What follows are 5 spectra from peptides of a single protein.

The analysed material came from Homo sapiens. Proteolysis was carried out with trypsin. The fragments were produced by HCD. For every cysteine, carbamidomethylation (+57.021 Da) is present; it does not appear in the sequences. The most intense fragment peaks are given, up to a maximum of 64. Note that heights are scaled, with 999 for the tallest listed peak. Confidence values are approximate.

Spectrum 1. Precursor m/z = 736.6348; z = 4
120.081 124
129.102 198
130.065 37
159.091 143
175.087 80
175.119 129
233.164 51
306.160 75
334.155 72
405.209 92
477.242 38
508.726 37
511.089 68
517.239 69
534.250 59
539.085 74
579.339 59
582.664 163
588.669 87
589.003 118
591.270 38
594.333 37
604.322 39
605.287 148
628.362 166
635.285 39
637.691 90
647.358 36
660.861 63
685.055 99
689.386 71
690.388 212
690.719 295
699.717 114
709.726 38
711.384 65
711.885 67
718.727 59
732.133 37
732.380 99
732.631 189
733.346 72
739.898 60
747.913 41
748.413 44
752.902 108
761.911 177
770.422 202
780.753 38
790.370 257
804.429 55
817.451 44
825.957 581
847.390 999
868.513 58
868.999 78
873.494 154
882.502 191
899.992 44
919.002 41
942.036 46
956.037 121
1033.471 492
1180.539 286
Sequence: SKGWRRSSYVITTKIFWGGQAETER
Posterior probability: 0.98
Annotation:
- 120.081: immonium F
- 159.091: immonium W
- 175.119: y1
- 306.160: int(FW-CO)
- 334.155: int(FW)
- 405.209: y3
- 508.726: y9-NH3 2+
- 517.239: y9 2+
- 534.250: y4
- 588.669: b15 3+
- 589.003: b15 3+ isotope
- 604.322: b10 2+
- 605.287: y5
- 637.691: b16 3+
- 660.861: b11 2+
- 699.717: b17 3+
- 711.384: b12 2+
- 711.885: b12 2+ isotope
- 718.727: b18 3+
- 732.133: p-H2O 4+
- 732.380: p-NH3 4+
- 732.631: p-NH3 4+ isotope
- 733.346: y6
- 752.902: b13-H2O 2+
- 761.911: b13 2+
- 790.370: y7
- 817.451: b14-NH3 2+
- 825.957: b14 2+
- 847.390: y8
- 873.494: b15-H2O 2+
- 882.502: b15 2+
- 956.037: b16 2+
- 1033.471: y9
- 1180.539: y10

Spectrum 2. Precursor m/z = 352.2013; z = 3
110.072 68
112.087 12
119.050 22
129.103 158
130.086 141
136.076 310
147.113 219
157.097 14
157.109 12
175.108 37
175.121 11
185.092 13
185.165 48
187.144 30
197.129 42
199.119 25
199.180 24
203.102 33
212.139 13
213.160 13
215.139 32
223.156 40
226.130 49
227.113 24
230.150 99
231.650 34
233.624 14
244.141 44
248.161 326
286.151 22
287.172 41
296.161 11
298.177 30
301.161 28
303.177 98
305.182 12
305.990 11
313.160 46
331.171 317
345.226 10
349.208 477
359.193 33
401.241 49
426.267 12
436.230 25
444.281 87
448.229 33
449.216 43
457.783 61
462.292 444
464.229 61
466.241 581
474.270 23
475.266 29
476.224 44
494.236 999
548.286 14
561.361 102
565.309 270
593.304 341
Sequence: RSSYVITTK
Posterior probability: 0.99
Annotation:
- 112.087: immonium R-NH3
- 129.103: y1-H2O
- 130.086: y1-NH3
- 136.076: immonium Y
- 147.113: y1
- 175.108: y3 2+
- 185.092: int(TT-H2O)
- 185.165: int(VI-CO)
- 187.144: int(IT-CO)
- 197.129: int(IT-H2O)
- 203.102: int(TT)
- 213.160: int(VI)
- 215.139: int(IT)
- 226.130: b2-H2O
- 227.113: b2-NH3
- 230.150: y2-H2O
- 231.650: y4 2+
- 244.141: b2
- 248.161: y2
- 303.177: a3
- 313.160: b3-H2O
- 331.171: b3
- 349.208: y3
- 444.281: y4-H2O
- 462.292: y4
- 466.241: a4
- 476.224: b4-H2O
- 494.236: b4
- 561.361: y5
- 565.309: a5
- 593.304: b5

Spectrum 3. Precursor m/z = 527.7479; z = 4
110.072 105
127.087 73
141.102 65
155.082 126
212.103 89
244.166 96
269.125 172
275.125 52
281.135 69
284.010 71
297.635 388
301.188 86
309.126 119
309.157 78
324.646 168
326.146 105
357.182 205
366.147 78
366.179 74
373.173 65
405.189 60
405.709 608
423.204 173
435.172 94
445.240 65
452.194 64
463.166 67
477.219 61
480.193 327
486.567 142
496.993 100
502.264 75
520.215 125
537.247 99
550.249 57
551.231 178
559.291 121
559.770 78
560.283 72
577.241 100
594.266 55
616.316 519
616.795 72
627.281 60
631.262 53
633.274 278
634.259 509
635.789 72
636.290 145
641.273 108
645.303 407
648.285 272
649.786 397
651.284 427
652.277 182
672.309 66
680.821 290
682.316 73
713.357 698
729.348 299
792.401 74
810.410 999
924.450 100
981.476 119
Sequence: PGPGGGNGGPAGGGHGNPPGGGGSGPK
Posterior probability: 0.99
Annotation:
- 110.072: immonium H
- 127.087: a2
- 155.082: b2
- 212.103: int(NP)
- 244.166: y2
- 269.125: int(GNP)
- 301.188: y3
- 309.157: b4
- 326.146: int(NGGP)
- 357.182: y9 2+
- 366.179: b5
- 405.189: b6-H2O
- 405.709: y10 2+
- 445.240: y5
- 477.219: int(PAGGGH)
- 486.567: y18 3+
- 502.264: y6
- 520.215: b7-NH3
- 537.247: b7
- 559.770: y13 2+
- 577.241: b8-NH3
- 594.266: b8
- 616.795: y15 2+
- 633.274: b9-H2O
- 634.259: b9-NH3
- 641.273: b17-NH3 2+
- 645.303: y16 2+
- 649.786: b17 2+
- 651.284: b9
- 672.309: y17-NH3 2+
- 680.821: y17 2+
- 713.357: y9
- 729.348: y18 2+
- 792.401: y10-H2O
- 810.410: y10
- 924.450: y11
- 981.476: y12

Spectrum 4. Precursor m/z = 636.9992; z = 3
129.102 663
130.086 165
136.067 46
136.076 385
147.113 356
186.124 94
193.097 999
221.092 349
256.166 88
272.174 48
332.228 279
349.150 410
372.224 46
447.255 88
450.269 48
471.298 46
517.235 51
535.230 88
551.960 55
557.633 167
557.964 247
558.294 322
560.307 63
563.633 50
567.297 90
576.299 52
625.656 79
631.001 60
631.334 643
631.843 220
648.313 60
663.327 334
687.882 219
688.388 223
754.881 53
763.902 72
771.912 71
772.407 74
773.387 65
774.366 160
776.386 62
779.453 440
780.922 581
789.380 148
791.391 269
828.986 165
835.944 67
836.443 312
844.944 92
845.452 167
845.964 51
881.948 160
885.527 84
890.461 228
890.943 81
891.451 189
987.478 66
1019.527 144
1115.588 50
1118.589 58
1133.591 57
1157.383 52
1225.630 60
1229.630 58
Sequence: GYQWLKDKVQSEDGKK
Posterior probability: 0.99
Annotation:
- 129.102: y1-H2O
- 130.086: y1-NH3
- 136.076: immonium Y
- 147.113: y1
- 186.124: int(GK)
- 193.097: a2
- 221.092: b2
- 332.228: y3
- 349.150: b3
- 372.224: int(KDK)
- 447.255: y4
- 535.230: b4
- 558.294: y5-H2O
- 563.633: y14 3+
- 567.297: y10 2+
- 576.299: y5
- 631.001: p-H2O 3+
- 631.334: y11 2+
- 648.313: b5
- 663.327: y6
- 687.882: y12 2+
- 688.388: y12 2+ isotope
- 771.912: y13-H2O 2+
- 772.407: y13-NH3 2+
- 773.387: y7-H2O
- 774.366: y7-NH3
- 780.922: y13 2+
- 789.380: b13 2+
- 791.391: y7
- 835.944: y14-H2O 2+
- 836.443: y14-NH3 2+
- 844.944: y14 2+
- 845.452: y14 2+ isotope
- 881.948: b15 2+
- 890.461: y8
- 1019.527: b8
- 1118.589: b9
- 1133.591: y10
- 1229.630: b10-NH3

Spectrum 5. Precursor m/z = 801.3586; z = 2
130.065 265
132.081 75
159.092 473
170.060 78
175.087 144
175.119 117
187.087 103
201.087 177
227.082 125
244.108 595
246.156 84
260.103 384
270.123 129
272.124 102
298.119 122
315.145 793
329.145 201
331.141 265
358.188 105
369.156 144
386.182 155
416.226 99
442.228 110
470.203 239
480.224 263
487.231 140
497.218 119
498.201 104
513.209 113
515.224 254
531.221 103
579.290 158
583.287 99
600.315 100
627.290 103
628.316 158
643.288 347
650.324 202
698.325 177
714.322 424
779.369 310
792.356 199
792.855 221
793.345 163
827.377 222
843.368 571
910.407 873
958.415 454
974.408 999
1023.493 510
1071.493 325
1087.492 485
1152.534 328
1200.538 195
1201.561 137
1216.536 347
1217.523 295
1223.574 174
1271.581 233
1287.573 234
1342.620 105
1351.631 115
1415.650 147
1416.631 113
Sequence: WGAAEIMEAYSM(+15.99)AR
Posterior probability: 0.99
Annotation:
- 159.092: immonium W
- 175.119: y1
- 201.087: int(AE)
- 244.108: b2
- 246.156: y2
- 272.124: int(AAE)
- 315.145: b3
- 329.145: int(GAAE)
- 358.188: a4
- 386.182: b4
- 416.226: y4-CH4SO
- 480.224: y4
- 487.231: a5
- 497.218: b5-H2O
- 515.224: b5
- 579.290: y5-CH4SO
- 600.315: a6
- 628.316: b6
- 643.288: y5
- 650.324: y6-CH4SO
- 714.322: y6
- 779.369: y7-CH4SO
- 792.356: p-H2O 2+
- 792.855: p-H2O 2+ isotope
- 843.368: y7
- 910.407: y8-CH4SO
- 974.408: y8
- 1023.493: y9-CH4SO
- 1087.492: y9
- 1152.534: y10-CH4SO
- 1216.536: y10
- 1223.574: y11-CH4SO
- 1287.573: y11
- 1351.631: y13-CH4SO

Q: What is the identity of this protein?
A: Voltage-gated potassium channel subunit beta-3 (KCNAB3, O43448).

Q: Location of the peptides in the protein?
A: PGPGGGNGGPAGGGHGNPPGGGGSGPK (26-52), SKGWRRSSYVITTKIFWGGQAETER (146-170), RSSYVITTK (151-159), WGAAEIMEAYSMAR (231-244), GYQWLKDKVQSEDGKK (310-325).

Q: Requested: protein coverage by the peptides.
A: Covered: 82 of 404 residues = 20%.